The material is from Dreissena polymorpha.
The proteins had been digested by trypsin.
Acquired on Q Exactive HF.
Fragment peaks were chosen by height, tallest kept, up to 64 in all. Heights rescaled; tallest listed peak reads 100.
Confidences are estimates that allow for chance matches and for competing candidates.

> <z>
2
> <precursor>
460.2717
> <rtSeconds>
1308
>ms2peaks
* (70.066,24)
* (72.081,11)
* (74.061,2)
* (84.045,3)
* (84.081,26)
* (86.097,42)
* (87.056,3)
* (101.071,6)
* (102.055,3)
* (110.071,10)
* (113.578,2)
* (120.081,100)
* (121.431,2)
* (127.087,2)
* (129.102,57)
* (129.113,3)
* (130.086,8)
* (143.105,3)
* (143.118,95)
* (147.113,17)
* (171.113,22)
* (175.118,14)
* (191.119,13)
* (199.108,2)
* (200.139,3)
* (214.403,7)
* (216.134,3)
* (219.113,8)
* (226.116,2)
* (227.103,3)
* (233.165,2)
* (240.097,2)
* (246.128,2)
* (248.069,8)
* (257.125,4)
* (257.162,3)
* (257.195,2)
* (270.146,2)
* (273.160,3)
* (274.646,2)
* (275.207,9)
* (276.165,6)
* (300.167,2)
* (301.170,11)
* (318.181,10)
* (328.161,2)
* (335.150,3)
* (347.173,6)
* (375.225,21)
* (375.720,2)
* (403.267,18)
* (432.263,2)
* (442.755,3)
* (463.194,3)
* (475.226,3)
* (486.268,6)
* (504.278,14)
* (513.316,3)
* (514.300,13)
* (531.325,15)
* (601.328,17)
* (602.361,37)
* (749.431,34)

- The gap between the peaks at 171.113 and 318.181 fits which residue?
  A gap of 147.068 fits phenylalanine (F), residue mass 147.068.

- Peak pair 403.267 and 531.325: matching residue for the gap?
  Taking the difference yields 128.058, in agreement with glutamine (Q), residue mass 128.059.

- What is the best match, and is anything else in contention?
  GLFAQGAKK
P(correct): 99%
Alternative assignments: none

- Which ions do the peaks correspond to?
  immonium Q-NH3 (84.045) | immonium K-NH3 (84.081) | immonium L/I (86.097) | immonium Q (101.071) | immonium F (120.081) | y1-H2O+ (129.102) | y1-NH3+ (130.086) | a2+ (143.118) | y1+ (147.113) | b2+ (171.113) | internal FA-CO (191.119) | internal AK (200.139) | internal FA (219.113) | internal AQG (257.125) | internal GAK (257.162) | y2-H2O+ (257.195) | y2+ (275.207) | b3+ (318.181) | internal AQGA (328.161) | internal FAQ (347.173) | y4+ (403.267) | y5-NH3+ (514.300) | y5+ (531.325) | y6+ (602.361) | y7+ (749.431)

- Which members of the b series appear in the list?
  b2 and b3.

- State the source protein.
  Peroxidasin (DPMN_039541, A0A9D4CW58), residues 666 to 674; number of other genes with the same peptide: 2.

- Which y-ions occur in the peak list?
  y1, y2, y4, y5, y6 and y7.

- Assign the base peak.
  mz=120.081; ion=immonium F; description=the immonium ion of phenylalanine